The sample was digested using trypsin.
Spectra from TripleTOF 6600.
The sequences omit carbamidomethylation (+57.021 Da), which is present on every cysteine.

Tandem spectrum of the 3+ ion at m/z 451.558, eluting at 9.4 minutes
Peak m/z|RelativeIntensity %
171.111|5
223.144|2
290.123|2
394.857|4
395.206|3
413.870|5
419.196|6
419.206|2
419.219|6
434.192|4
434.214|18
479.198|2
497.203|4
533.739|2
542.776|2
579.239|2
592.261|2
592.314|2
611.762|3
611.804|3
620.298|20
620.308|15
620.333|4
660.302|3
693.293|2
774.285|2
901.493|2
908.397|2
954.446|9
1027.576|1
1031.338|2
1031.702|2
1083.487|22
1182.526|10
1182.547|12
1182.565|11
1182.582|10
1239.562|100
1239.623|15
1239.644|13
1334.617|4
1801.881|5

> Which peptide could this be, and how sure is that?
#1 IGVENHEENRR (firm)

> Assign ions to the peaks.
171.111 b2 | 394.857 y9^3 | 533.739 y8-NH3^2 | 620.298 y10^2 | 908.397 b8 | 954.446 y7 | 1083.487 y8 | 1182.565 y9 | 1239.562 y10